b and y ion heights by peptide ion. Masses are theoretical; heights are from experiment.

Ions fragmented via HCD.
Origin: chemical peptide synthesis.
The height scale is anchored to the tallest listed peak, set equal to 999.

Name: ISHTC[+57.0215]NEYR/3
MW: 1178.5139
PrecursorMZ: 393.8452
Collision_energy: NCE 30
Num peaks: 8
175.119 430 y1+
338.182 799 y2+
467.225 350 y3+
490.206 240 y7++
533.722 529 y8++
581.268 330 y4+
741.298 390 y5+
842.346 999 y6+

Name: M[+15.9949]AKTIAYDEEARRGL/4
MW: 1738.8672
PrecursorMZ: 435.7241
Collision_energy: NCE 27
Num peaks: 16
219.080 20 b2+
286.685 100 y5++
347.175 30 b3+
351.206 40 y6++
370.184 70 y9+++
393.863 20 y10+++
415.728 240 y7++
448.222 90 b4+
473.241 649 y8++
531.618 10 y14+++
554.773 999 y9++
561.307 90 b5+
590.291 629 y10++
632.344 70 b6+
646.833 20 y11++
697.357 30 y12++

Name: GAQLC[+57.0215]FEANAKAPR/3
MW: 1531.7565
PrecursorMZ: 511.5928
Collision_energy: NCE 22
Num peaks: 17
129.066 190 b2+
257.124 430 b3+
272.172 20 y2+
328.696 30 y6++
343.209 40 y3+
364.214 80 y7++
370.208 120 b4+
428.735 130 y8++
471.304 10 y4+
502.270 470 y9++
530.239 30 b5+
582.285 999 y10++
638.827 859 y11++
702.856 160 y12++
727.421 10 y7+
738.375 20 y13++
1003.532 10 y9+

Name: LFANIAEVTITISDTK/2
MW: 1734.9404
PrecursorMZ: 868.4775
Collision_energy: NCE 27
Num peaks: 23
147.113 20 y1+
248.160 50 y2+
261.160 200 b2+
332.197 80 b3+
363.187 20 y3+
446.240 230 b4+
450.219 110 y4+
559.324 180 b5+
563.304 50 y5+
630.361 40 b6+
664.351 180 y6+
738.401 10 y14++
759.404 30 b7+
777.435 70 y7+
858.472 20 b8+
878.483 290 y8+
959.520 10 b9+
977.551 240 y9+
1106.594 350 y10+
1177.631 999 y11+
1290.715 150 y12+
1404.758 130 y13+
1475.795 140 y14+

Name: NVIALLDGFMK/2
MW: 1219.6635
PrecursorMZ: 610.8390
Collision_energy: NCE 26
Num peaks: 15
147.113 20 y1+
214.119 609 b2+
278.153 20 y2+
327.203 260 b3+
398.240 150 b4+
425.222 10 y3+
482.243 80 y4+
504.283 70 y9++
511.324 60 b5+
597.270 110 y5+
624.408 10 b6+
710.354 210 y6+
823.438 290 y7+
894.475 729 y8+
1007.559 999 y9+

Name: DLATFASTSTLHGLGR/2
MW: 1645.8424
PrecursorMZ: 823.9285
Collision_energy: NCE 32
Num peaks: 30
175.119 50 y1+
229.118 689 b2+
232.140 140 y2+
300.155 430 b3+
345.224 50 y3+
401.203 270 b4+
402.246 340 y4+
420.738 20 y8++
471.262 30 y9++
514.778 90 y10++
539.305 360 y5+
548.271 50 b5+
550.296 120 y11++
619.309 70 b6+
623.831 140 y12++
652.389 140 y6+
674.354 190 y13++
706.341 20 b7+
709.873 120 y14++
753.437 180 y7+
766.415 20 y15++
840.469 380 y8+
941.516 430 y9+
1028.548 999 y10+
1099.585 999 y11+
1245.611 20 b12+
1246.654 569 y12+
1302.632 20 b13+
1347.702 280 y13+
1418.739 90 y14+

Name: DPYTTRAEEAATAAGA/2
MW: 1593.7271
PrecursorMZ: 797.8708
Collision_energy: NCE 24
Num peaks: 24
147.076 206 y2+
213.087 88 b2+
218.114 500 y3+
289.151 353 y4+
376.150 88 b3+
390.198 353 y5+
461.235 147 y6+
477.198 59 b4+
532.238 147 b9++
567.757 646 b10++
603.275 881 b11++
653.799 999 b12++
661.315 59 y8+
689.318 500 b13++
724.836 500 b14++
734.347 118 b6+
753.347 382 b15++
934.427 118 b8+
1063.469 206 b9+
1118.544 59 y12+
1134.506 264 b10+
1205.543 382 b11+
1306.591 235 b12+
1377.628 118 b13+

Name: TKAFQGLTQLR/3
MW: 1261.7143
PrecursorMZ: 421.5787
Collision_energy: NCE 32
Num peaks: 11
175.119 180 y1+
230.150 110 b2+
259.158 30 y4++
288.203 160 y2+
301.187 50 b3+
416.262 280 y3+
448.255 40 b4+
517.309 999 y4+
630.393 120 y5+
633.336 120 b6+
687.415 310 y6+

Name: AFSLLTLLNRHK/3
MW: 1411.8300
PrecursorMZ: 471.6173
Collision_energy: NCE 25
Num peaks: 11
147.113 10 y1+
219.113 110 b2+
306.145 20 b3+
441.269 50 y7++
497.811 120 y8++
554.353 90 y9++
597.870 999 y10++
667.400 30 y5+
671.404 130 y11++
780.484 20 y6+
881.532 20 y7+